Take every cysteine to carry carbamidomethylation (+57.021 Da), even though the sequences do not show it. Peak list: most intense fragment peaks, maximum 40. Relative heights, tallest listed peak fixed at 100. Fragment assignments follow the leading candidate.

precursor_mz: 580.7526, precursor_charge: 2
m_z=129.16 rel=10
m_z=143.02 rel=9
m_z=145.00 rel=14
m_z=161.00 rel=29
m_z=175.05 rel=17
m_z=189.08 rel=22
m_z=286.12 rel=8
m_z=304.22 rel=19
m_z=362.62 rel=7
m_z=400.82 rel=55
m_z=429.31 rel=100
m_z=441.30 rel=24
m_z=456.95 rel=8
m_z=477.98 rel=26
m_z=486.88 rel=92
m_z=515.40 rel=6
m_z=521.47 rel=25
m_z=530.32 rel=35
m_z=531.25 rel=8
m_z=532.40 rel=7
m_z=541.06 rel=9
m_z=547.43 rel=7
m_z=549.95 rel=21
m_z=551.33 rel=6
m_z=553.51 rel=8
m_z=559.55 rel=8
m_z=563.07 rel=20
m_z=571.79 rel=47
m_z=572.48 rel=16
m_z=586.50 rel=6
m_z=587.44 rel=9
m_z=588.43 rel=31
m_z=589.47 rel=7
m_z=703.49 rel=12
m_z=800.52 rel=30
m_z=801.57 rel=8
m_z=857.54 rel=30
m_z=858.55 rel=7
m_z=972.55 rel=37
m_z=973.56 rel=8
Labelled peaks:
441.30,y3
588.43,y4
703.49,y5
800.52,y6
400.82,y6++
857.54,y7
972.55,y8
486.88,y8++
530.32,y9++
189.08,b2
477.98,y8-H2O++
521.47,y9-H2O++
304.22,b3 or y2
429.31,y7++ or b8++
571.79,precursor-H2O++
589.47,y4 isotope
801.57,y6 isotope
858.55,y7 isotope
973.56,y8 isotope
What it could be:
1) TSN(+0.98)GPDFHER, probability 99%
Modified residues: deamidation on N3; Error: +1.1 ppm; Explained intensity: 73%; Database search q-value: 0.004; Measured neutral mass: 1159.491 Da; Order taken from the database: H8-R10

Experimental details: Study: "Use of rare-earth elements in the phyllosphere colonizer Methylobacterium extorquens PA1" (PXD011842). Biological source: Methylorubrum extorquens PA1. Conditions of this sample: strain: PA1; material: bacterial cells. The peptides result from digestion with trypsin. Note that the data were acquired on Orbitrap Fusion with HCD fragmentation. The fragment scans are low resolution (about ±0.5 m/z).